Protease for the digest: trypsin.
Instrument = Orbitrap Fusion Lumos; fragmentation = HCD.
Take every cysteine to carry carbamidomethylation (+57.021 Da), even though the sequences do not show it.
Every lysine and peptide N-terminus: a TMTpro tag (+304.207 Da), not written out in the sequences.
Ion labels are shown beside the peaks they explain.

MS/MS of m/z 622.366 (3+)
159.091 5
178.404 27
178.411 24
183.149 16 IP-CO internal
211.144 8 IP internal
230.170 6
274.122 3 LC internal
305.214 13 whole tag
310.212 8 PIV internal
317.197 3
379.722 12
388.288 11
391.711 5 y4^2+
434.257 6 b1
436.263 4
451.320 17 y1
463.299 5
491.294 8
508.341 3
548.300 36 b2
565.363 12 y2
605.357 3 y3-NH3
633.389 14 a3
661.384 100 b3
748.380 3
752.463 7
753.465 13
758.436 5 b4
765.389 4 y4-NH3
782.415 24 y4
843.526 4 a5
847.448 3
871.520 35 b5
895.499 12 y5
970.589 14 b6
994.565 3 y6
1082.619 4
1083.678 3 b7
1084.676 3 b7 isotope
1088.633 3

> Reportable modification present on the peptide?
Negative.

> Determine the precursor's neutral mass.
That works out to 1864.076 Da: (m/z − 1.00728) × 3.

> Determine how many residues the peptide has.
11 amino acid residues.

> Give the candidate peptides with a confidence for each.
- ENIPIVLCGNK	0.99

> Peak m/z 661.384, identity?
The ion observed at m/z 661.384 is b3. It represents the first 3 residues (ENI), charge 1+.

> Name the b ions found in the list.
b1, b2, b3, b4, b5, b6 and b7.

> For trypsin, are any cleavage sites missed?
No missed sites.

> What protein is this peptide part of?
GTP-binding nuclear protein Ran (RAN, P62826), residues 113 to 123.